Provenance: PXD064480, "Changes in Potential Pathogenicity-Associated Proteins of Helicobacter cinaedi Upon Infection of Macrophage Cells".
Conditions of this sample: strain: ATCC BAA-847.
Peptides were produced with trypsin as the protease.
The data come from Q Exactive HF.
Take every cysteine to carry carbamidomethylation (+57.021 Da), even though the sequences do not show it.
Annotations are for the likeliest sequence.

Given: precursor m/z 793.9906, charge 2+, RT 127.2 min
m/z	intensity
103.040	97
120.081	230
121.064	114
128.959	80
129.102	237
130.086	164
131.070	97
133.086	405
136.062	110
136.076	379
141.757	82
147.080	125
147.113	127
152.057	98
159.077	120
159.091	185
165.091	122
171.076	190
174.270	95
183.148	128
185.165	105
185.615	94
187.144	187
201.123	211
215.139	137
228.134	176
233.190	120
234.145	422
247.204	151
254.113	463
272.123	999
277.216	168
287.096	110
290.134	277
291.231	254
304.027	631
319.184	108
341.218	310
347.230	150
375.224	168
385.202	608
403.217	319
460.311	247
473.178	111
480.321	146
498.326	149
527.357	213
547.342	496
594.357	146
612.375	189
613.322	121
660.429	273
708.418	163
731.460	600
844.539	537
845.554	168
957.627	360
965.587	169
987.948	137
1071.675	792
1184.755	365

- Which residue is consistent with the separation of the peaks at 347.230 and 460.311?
  Delta = 113.081; match: leucine or isoleucine (L/I) (residue mass 113.084).

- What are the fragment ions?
    129.102 y1-H2O
  130.086 y1-NH3
  147.113 y1
  171.076 b2-H2O
  187.144 TL-CO internal
  201.123 LS internal
  215.139 TL internal
  228.134 IN internal
  234.145 y2
  272.123 b3-H2O
  290.134 b3
  341.218 LIN internal
  347.230 y3
  375.224 a4
  385.202 b4-H2O
  403.217 b4
  460.311 y4
  547.342 y5
  613.322 b6-NH3
  660.429 y6
  731.460 y7
  844.539 y8
  957.627 y9
  1071.675 y10
  1184.755 y11

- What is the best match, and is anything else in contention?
  STTLINLLALSLISK
Estimated confidence: firm, 99%
Runners-up: -

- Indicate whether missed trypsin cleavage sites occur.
  No site was missed.

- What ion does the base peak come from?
  For m/z 272.123, the assignment is b3-H2O: the first 3 residues (STT), charge 1+ after loss of water.

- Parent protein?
  FHA domain-containing protein (HCBAA847_1433, A0AAI8MN42), residues 236 to 250.

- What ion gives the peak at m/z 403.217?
  mz=403.217; ion=b4; description=the first 4 residues (STTL), charge 1+